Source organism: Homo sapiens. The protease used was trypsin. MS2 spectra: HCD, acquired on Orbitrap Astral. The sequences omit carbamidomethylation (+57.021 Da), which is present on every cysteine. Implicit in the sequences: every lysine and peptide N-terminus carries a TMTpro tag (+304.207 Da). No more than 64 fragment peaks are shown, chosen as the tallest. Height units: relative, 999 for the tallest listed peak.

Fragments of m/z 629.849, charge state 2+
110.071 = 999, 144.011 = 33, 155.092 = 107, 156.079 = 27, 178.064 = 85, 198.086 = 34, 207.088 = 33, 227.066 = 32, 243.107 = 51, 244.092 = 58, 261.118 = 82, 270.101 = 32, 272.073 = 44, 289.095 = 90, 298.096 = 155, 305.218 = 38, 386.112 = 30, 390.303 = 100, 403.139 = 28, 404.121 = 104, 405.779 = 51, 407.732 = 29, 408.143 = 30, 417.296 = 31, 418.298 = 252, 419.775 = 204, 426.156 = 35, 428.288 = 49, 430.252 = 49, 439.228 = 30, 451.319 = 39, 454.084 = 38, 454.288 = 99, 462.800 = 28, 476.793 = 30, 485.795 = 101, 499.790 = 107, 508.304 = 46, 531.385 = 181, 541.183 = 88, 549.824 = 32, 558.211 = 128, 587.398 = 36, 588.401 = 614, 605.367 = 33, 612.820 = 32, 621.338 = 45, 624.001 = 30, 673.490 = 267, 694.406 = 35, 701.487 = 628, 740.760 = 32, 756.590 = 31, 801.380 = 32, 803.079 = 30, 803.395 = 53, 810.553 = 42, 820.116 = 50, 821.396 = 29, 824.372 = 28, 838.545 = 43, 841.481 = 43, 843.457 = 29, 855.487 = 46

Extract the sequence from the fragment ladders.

Taking the precursor at m/z 629.849 with its charge of 2+, we get a neutral mass of 1257.683 Da.

b ladder from the N-terminus, baseline proton = 1.007:
b1 418.298: +417.291 = L/I with the terminal +304.21
b2 531.385: +113.087 = L/I
b3 588.401: +57.016 = G
b4 701.487: +113.086 = L/I
b5 838.545: +137.058 = H
Taking water and the last b ion from MH+ leaves 402.14 = an unread stretch

Sequence with mass gaps: LLGLH[402.14]. L stands for leucine or isoleucine, which have the same mass.

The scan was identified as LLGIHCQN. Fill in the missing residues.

C[Carbamidomethyl]QN accounts for the 402.14 gap (calc. 402.132).
Calculated mass 1257.682 Da; observed 1257.683 Da.

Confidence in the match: very high
Peaks accounted for:
ion	m/z
y2	261.118
y4	558.211
b1	418.298
b2	531.385
b3	588.401
b4	701.487
b5	838.545
b5^2	419.775
b6^2	499.790
y2-H2O	243.107
y2-NH3	244.092
y3-H2O	403.139
y3-NH3	404.121
y4-NH3	541.183
y7-NH3	824.372
a1	390.303
a4	673.490
a5	810.553
precursor-NH3^2	621.338
int(HC-CO)	270.101
int(CQ)	289.095
int(HC)	298.096
int(HCQ)	426.156
immonium H	110.071